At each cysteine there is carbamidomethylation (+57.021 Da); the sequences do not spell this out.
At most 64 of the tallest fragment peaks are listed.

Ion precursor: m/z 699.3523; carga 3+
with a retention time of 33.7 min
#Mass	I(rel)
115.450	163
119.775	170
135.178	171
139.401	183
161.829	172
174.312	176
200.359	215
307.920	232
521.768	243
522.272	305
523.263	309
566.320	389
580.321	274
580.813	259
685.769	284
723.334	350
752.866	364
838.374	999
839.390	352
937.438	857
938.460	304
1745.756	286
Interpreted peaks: 521.768 = b9-H2O++, 522.272 = y4, 580.321 = b10++, 723.334 = y6, 838.374 = y7, 937.438 = y8
Rank 1: VRIEKMSSEVVDSNPYSR
Conf.: 60%

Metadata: Sampled organism(s): Homo sapiens. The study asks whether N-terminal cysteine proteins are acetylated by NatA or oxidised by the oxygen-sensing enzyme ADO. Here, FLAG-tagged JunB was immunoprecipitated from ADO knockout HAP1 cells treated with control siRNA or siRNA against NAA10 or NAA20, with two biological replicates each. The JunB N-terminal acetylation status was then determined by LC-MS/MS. Recorded for this sample: strain: HAP1; material: cells; genotype: ADO knockout, transfected with JUNB-FLAG plasmid; health: chronic myelogenous leukemia derived cell line; treatment: non-targeting control siRNA; dose: 25 nM siRNA; medium: IMDM; extract: JUNB-FLAG immunoprecipitation (Flag-Trap), Arg-C digest. Spectra from Orbitrap Eclipse, fragmentation method HCD.